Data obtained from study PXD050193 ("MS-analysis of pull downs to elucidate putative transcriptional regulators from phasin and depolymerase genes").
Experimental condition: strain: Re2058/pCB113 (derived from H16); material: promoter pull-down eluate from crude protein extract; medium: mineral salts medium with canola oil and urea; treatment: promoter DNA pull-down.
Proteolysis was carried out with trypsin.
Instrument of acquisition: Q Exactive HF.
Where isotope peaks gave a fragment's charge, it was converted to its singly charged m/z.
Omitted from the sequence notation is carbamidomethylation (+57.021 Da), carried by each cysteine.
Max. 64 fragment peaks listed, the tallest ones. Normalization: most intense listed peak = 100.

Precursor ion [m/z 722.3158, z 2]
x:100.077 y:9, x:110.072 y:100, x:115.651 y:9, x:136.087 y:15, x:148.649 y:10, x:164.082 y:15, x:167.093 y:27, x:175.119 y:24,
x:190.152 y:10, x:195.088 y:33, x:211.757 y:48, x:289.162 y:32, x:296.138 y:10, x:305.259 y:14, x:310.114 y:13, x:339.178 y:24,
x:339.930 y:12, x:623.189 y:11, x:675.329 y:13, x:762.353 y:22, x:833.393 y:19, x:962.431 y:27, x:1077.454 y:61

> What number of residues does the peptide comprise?
Number of residues: 13.

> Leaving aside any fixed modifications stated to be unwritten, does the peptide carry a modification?
No modification to report.

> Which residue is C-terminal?
That is arginine (R).

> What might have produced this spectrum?
ATGHDEASWAENR, probability 99%

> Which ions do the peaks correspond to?
110.07  immonium H
1077.45  y(9)
195.09  internal GH
289.16  y(2)
962.43  y(8)
167.09  internal GH-CO
175.12  y(1)
762.35  y(6)
833.39  y(7)
310.11  internal GHD
296.14  internal TGH

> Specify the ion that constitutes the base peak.
The peak at m/z 110.072 comes from immonium H, that is, the immonium ion of histidine.